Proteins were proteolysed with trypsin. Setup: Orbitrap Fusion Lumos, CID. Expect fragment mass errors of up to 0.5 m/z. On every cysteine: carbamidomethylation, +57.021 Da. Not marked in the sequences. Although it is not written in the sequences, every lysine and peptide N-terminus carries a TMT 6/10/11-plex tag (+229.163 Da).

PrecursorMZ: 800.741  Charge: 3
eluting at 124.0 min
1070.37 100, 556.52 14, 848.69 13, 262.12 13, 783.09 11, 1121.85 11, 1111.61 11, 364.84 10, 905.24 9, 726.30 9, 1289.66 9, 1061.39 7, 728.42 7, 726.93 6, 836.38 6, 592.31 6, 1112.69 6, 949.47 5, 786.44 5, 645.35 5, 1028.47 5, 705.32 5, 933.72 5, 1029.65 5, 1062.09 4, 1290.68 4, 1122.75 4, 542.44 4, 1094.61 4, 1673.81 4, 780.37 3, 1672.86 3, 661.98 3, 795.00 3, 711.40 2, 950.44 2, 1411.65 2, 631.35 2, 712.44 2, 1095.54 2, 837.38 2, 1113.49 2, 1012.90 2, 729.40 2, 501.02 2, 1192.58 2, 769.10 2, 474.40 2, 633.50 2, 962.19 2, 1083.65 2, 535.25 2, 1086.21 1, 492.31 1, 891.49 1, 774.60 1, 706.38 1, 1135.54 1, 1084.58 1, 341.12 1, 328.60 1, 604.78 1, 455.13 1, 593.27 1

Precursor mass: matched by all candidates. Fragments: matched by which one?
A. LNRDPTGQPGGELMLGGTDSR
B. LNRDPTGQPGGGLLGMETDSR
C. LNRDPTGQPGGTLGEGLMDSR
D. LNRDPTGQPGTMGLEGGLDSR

Final answer: A, LNRDPTGQPGGELMLGGTDSR. Matches among the b and y ions: 29 for A, 22 for B, 21 for C and 18 for D.

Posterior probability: 99%
Fragment ions: y2 at 262.12, b4^2 at 364.84, y5 at 535.25, b8^2 at 556.52, y6 at 592.31, y6+i at 593.27, y13^2 at 645.35, b11^2 at 661.98, y7 at 705.32, y7+i at 706.38, b4-NH3 at 711.40, b12^2 at 726.30, b4 at 728.42, b4+i at 729.40, b13^2 at 783.09, precursor-H2O^3 at 795.00, y8 at 836.38, y8+i at 837.38, b14^2 at 848.69, b15^2 at 905.24, b16^2 at 933.72, y9 at 949.47, y9+i at 950.44, b19^2 at 1070.37, b8-NH3 at 1094.61, b8-NH3+i at 1095.54, b8 at 1111.61, b8+i at 1112.69, y11 at 1135.54, y12 at 1192.58, y13 at 1289.66, y13+i at 1290.68, y17 at 1672.86, y17+i at 1673.81